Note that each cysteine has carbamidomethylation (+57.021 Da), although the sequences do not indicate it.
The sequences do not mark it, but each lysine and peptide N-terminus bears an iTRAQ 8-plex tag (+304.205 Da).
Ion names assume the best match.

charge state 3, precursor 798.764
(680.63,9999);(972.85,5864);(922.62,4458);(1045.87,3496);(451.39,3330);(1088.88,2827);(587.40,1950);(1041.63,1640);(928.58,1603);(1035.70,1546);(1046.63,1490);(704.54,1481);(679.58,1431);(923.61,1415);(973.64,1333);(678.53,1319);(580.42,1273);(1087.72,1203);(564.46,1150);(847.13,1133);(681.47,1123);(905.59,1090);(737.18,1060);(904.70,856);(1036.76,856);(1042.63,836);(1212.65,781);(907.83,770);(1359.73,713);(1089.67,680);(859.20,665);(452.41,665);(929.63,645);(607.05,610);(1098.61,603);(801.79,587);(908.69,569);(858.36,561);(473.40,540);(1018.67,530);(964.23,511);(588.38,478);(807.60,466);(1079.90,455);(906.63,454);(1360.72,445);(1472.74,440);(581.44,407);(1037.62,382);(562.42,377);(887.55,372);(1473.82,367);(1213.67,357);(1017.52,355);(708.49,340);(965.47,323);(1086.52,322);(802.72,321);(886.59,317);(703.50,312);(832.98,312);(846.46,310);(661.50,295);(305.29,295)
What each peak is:
ion	m/z
y1+ +K	451.39
y2+ +L	564.46
y3+ +N	678.53
y4+ +E	807.60
y5+ +D	922.62
y6+ +I	1035.70
y13++	904.70
b2+ +PA	473.40
b3+ +N	587.40
b6+ +PDE	928.58
b7+ +I	1041.63
b8+ +G	1098.61
b9+ +N	1212.65
b9++	607.05
b10+ +F	1359.73
b10++	680.63
b11+ +I	1472.74
b11++	737.18
b13++ +DE	859.20
b15++ +NL	972.85
y3-NH3+	661.50
y5-NH3+	905.59
y6-NH3+	1018.67
y12-H2O++	847.13
y1+ iso1	452.41
b3+ iso1	588.38
y5-NH3+ iso1	906.63
y5+ iso1	923.61
b6+ iso1	929.63
y6+ iso1	1036.76
b7+ iso1	1042.63
b9+ iso1	1213.67
b10+ iso1	1360.72
b11+ iso1	1473.82
Assignment: PANPDEIGNFIDENLK (prob. 99%)
Modified residues: only the fixed ones
Chemical formula: C92[13C]14H168N26[15N]2O34
Theoretical neutral mass: 2393.2688 Da
Bonds covered: 12 of 15
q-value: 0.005
From protein: Cadherin-1 (Cdh1, Q9R0T4)
Location: 805-820
Observed mass: 2393.270 Da
Residues whose order the peaks leave open: P1-A2, P4-E6

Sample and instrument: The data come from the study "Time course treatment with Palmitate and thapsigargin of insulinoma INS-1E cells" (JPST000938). Material from Rattus rattus was analysed. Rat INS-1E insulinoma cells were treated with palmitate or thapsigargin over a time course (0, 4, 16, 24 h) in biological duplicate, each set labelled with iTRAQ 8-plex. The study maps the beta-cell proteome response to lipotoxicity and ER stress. Recorded for this sample: material: INS-1E insulinoma cells; strain: INS-1E. Proteins were digested with trypsin. Instrument used: LTQ Orbitrap Velos. Fragmentation used: CID. Fragments were measured at unit resolution, so match them within 0.5 m/z.